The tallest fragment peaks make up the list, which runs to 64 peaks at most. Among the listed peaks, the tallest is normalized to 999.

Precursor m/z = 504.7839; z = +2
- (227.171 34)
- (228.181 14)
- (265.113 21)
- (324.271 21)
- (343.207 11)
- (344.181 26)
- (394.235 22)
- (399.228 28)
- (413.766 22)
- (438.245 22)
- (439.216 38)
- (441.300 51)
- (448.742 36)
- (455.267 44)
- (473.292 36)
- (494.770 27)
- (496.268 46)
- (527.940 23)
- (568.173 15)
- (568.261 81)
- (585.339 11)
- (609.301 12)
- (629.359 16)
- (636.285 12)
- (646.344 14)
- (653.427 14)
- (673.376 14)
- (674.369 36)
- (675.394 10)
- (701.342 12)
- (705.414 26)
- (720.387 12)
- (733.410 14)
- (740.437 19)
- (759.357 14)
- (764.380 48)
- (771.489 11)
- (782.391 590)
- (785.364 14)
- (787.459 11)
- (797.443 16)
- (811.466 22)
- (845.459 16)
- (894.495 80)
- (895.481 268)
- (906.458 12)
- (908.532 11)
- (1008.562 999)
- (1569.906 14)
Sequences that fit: {"LLK(+86.04)EYEK": "90%"}
Modifications: hydroxyisobutyrylation on K3 | Calculated mass: 1007.5539 Da | Precursor error: -0.7 ppm | Share of listed intensity explained: 73% | Bond coverage: 5 of 6 | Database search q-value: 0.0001 | Source protein: DCC-interacting protein 13-alpha (Appl1, Q8K3H0) | Taxon: Mus musculus | Order taken from the database: E6-K7
Ion assignments:
- (227.171 34) ?
- (228.181 14) ?
- (265.113 21) ?
- (324.271 21) ?
- (343.207 11) ?
- (344.181 26) ?
- (394.235 22) ?
- (399.228 28) ?
- (413.766 22) ?
- (438.245 22) ?
- (439.216 38) y3
- (441.300 51) b3
- (448.742 36) ?
- (455.267 44) ?
- (473.292 36) ?
- (494.770 27) ?
- (496.268 46) parent-NH3++
- (527.940 23) ?
- (568.173 15) ?
- (568.261 81) y4
- (585.339 11) ?
- (609.301 12) ?
- (629.359 16) ?
- (636.285 12) int(K(+86.04)EYE)
- (646.344 14) ?
- (653.427 14) ?
- (673.376 14) ?
- (674.369 36) ?
- (675.394 10) ?
- (701.342 12) ?
- (705.414 26) a5
- (720.387 12) ?
- (733.410 14) b5
- (740.437 19) ?
- (759.357 14) ?
- (764.380 48) y5-H2O
- (771.489 11) ?
- (782.391 590) y5
- (785.364 14) ?
- (787.459 11) ?
- (797.443 16) ?
- (811.466 22) ?
- (845.459 16) ?
- (894.495 80) ?
- (895.481 268) y6
- (906.458 12) ?
- (908.532 11) ?
- (1008.562 999) parent
- (1569.906 14) ?

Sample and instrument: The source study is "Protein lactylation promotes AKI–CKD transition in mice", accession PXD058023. Species of origin: Mus musculus. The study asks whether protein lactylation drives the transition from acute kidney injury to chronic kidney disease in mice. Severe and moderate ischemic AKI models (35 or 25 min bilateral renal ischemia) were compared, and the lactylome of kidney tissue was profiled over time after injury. The sample: material: kidney. Proteins were digested with trypsin. The experiment used timsTOF Pro as its mass spectrometer. Where isotope peaks gave a fragment's charge, it was converted to its singly charged m/z.